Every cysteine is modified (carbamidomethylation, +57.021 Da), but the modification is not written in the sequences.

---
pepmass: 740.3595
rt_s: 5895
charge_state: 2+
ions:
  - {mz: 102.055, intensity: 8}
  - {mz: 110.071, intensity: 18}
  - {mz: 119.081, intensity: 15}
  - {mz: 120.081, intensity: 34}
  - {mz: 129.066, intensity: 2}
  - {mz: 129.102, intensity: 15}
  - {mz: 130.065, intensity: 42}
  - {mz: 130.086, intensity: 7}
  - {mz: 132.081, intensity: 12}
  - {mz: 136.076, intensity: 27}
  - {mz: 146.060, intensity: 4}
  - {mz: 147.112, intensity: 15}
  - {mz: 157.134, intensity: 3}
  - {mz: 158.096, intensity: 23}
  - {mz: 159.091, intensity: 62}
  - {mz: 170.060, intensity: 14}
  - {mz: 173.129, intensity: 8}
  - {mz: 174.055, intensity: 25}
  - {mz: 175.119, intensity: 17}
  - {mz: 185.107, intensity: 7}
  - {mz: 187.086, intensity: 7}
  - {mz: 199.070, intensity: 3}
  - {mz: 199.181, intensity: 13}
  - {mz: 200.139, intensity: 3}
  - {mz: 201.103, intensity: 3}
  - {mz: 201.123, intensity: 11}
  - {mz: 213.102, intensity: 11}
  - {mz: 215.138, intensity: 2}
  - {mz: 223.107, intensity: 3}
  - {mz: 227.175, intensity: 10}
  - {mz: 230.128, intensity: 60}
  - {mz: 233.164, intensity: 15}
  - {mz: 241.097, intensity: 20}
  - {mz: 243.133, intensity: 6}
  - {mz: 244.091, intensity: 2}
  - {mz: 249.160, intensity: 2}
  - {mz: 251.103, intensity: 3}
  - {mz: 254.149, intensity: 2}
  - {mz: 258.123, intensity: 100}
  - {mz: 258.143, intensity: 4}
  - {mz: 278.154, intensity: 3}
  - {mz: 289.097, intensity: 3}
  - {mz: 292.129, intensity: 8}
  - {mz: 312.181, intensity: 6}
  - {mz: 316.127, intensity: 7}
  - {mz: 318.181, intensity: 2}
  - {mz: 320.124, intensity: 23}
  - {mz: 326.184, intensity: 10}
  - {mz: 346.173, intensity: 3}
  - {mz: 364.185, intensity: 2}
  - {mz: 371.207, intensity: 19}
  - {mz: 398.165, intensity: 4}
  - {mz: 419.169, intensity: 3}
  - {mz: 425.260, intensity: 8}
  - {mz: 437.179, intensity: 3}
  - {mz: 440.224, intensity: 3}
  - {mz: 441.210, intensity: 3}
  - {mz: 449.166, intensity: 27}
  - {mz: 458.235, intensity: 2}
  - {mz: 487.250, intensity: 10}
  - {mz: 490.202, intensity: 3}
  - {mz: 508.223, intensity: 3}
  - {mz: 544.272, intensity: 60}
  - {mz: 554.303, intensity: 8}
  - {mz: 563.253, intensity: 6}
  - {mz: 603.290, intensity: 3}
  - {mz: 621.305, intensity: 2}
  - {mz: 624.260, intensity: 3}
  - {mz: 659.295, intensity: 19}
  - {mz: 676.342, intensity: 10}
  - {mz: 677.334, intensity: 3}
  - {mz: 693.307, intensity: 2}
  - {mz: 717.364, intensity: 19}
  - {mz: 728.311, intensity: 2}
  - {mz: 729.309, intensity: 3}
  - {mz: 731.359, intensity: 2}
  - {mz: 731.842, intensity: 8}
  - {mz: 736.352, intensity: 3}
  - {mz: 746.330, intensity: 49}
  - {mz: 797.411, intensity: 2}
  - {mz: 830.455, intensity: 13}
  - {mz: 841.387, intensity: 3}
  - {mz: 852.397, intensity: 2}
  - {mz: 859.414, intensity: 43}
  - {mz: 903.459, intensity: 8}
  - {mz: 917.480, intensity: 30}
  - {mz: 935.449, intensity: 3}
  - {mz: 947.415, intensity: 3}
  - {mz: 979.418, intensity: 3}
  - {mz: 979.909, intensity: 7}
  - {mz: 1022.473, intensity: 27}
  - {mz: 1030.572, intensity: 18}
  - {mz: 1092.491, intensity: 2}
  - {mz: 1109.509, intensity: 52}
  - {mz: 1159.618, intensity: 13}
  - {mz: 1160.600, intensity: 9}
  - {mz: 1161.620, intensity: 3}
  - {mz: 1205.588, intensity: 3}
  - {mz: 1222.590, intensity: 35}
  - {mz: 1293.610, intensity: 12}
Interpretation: WALSYLSDGPNEK
Match probability: 0.99
Lower-ranked matches: none close
PTMs: none
Error: +0.2 ppm
Protein match: Importin subunit alpha-7 (KPNA6, O60684)
Neutral mass: 1478.704 Da
Annotation: 102.055 imm(E); 129.102 y1-H2O; 130.086 y1-NH3; 136.076 imm(Y); 147.112 y1; 159.091 imm(W); 173.129 internal LS-CO; 201.123 internal LS; 223.107 internal SY-CO; 230.128 a2; 244.091 internal NE; 251.103 internal SY; 258.123 b2; 258.143 y2-H2O; 346.173 internal LSY-H2O; 364.185 internal LSY; 371.207 b3; 398.165 internal GPNE; 440.224 b4-H2O; 458.235 b4; 487.250 y4; 544.272 y5; 603.290 b5-H2O; 621.305 b5; 659.295 y6; 729.309 y7-NH3; 731.359 precursor-H2O²⁺; 731.842 precursor-NH3²⁺; 746.330 y7; 859.414 y8; 1022.473 y9; 1092.491 y10-NH3; 1109.509 y10; 1222.590 y11

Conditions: Sample species: Homo sapiens. Conditions of this sample: strain: K562; treatment: none (nuclear proteome); extract: nuclear extract, FASP digest; method: label-free, SAX fractionation; fraction: SAX pH 4. The fragments were produced by HCD.